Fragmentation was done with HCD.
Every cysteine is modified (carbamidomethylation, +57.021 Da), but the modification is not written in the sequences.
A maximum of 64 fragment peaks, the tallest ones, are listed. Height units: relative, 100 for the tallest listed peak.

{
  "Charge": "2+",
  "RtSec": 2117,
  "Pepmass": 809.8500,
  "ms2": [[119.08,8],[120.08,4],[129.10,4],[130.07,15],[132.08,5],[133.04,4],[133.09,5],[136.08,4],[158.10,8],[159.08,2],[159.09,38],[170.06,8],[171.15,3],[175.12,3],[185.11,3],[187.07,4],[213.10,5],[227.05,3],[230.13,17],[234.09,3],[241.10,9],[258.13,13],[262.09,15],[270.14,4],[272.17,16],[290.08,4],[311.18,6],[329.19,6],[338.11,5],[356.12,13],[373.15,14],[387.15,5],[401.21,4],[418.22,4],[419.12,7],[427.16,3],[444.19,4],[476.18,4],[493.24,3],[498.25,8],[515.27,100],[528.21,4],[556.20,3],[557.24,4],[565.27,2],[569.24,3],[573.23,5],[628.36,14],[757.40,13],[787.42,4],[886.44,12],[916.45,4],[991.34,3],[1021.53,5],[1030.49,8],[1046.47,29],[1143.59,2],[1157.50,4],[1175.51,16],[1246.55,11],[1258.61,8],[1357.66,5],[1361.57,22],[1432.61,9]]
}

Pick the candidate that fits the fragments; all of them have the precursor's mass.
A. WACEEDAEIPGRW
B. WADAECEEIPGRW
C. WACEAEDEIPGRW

Option B, WADAECEEIPGRW. Match counts for b and y ions: 8 for A, 15 for B and 8 for C.

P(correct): 99%
Peak identities: 133.04 [imm C(cam)], 159.08 [int(AD-CO)], 159.09 [imm W], 187.07 [int(AD)], 230.13 [a2], 258.13 [b2], 262.09 [int(EC-CO)], 290.08 [int(EC)], 311.18 [int(PGR)], 373.15 [b3], 387.15 [int(ADAE)], 418.22 [y3], 419.12 [int(ECE)], 444.19 [b4], 498.25 [y4-NH3], 515.27 [y4], 573.23 [b5], 628.36 [y5], 757.40 [y6], 886.44 [y7], 991.34 [b8], 1046.47 [y8], 1157.50 [y9-H2O], 1175.51 [y9], 1246.55 [y10], 1361.57 [y11], 1432.61 [y12]